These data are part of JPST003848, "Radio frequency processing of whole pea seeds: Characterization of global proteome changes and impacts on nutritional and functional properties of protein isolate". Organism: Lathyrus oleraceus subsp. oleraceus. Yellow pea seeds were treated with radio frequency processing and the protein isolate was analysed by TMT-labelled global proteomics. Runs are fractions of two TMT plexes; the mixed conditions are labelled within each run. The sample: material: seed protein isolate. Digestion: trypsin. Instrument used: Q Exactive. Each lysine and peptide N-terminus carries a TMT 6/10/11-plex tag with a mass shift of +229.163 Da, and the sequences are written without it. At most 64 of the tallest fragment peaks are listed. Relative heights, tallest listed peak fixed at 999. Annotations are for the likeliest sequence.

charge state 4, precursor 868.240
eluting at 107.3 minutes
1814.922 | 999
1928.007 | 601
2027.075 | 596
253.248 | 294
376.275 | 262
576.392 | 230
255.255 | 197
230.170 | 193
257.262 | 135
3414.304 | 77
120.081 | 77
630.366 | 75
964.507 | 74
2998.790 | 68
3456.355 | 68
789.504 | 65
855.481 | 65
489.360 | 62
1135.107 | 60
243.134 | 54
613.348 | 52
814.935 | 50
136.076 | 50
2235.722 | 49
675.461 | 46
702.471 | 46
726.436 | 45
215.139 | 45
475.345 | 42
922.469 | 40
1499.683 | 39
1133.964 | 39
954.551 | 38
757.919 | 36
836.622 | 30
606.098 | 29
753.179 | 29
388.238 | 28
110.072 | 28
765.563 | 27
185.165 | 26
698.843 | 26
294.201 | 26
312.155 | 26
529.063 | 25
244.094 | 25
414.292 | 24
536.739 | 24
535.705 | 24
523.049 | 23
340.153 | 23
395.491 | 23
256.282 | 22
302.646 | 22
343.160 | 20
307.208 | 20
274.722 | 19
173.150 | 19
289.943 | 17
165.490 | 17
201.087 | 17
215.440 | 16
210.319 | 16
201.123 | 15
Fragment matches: 376.275 = y1; 489.360 = y2; 576.392 = y3; 675.461 = y4; 789.504 = y5; 388.238 = b2; 630.366 = b4; 922.469 = b6; 814.935 = b10++; 1814.922 = b12; 1928.007 = b13; 964.507 = b13++; 2027.075 = b14; 1135.107 = b16++; 201.087 = EA internal; 201.123 = SL internal; 215.139 = TL internal; 243.134 = LE internal; 244.094 = EN internal; 343.160 = ENV internal; 120.081 = Imm-F; 136.076 = Imm-Y; 230.170 = intact tag
Interpretation: GTLEYESFKDADLVIEAVIENVSLK (confidence 99%)
Modifications: only the fixed ones
Chemical formula: C149[13C]12H260N31[15N]3O49
Calculated mass: 3468.9212 Da
Intensity explained: 66%
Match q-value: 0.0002
Source protein: Peroxisomal fatty acid beta-oxidation multifunctional protein mfp2 (KIW84_014301, A0A9D5GZ09)
Position in protein: 379-403
Precursor neutral mass: 3468.931 Da
Residues whose order the peaks leave open: G1-T2, L3-E4, Y5-E6, S7-D10, A11-D12, I15-E16, A17-E20